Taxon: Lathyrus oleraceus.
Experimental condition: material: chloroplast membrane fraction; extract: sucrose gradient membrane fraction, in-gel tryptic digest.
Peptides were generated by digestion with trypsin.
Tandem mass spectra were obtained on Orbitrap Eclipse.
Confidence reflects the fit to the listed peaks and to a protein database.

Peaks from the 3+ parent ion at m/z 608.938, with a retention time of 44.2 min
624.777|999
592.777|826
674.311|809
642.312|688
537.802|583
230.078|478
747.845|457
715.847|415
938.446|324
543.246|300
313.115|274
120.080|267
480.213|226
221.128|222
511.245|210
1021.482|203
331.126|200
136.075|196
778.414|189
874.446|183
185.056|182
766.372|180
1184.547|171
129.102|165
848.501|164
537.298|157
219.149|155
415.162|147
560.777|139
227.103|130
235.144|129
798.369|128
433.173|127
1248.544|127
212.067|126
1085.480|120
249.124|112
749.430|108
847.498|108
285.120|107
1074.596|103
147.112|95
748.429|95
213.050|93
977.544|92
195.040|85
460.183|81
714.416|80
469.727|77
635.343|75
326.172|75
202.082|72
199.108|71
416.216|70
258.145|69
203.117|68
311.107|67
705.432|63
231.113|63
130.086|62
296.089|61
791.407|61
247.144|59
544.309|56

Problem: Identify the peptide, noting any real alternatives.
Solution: {"DNTFVYM[+15.9949]C[+57.0215]GLKGM[+15.9949]EK": "99%"}

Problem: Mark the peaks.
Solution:
mz,ion
120.08,imm F
129.10,y(1)-H2O
130.09,y(1)-NH3
136.08,imm Y
147.11,y(1)
202.08,a(2)
212.07,b(2)-H2O
213.05,b(2)-NH3
219.15,int FV-CO
221.13,int TF-CO
230.08,b(2)
231.11,int TF-H2O
247.14,int FV
249.12,int TF
258.15,y(2)-H2O
311.11,int YM[+15.9949]
313.12,b(3)-H2O
331.13,b(3)
416.22,y(4)-CH4SO
460.18,b(4)-H2O
469.73,y(8)++
480.21,y(4)
511.25,y(9)-CH4SO++
543.25,y(9)++
544.31,y(5)-CH4SO
592.78,y(10)-CH4SO++
624.78,y(10)++
642.31,y(11)-CH4SO++
674.31,y(11)++
714.42,y(7)-CH4SO
715.85,y(12)-CH4SO++
747.85,y(12)++
766.37,y(13)-CH4SO++
778.41,y(7)
798.37,y(13)++
874.45,y(8)-CH4SO
938.45,y(8)
1021.48,y(9)-CH4SO
1085.48,y(9)
1184.55,y(10)-CH4SO
1248.54,y(10)

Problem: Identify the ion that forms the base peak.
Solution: Peak m/z 624.777 -> y(10)++: the last 10 residues (YMCGLKGMEK), charge 2+.

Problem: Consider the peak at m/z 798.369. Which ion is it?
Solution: Identity of m/z 798.369: y(13)++ - the last 13 residues (TFVYMCGLKGMEK), charge 2+.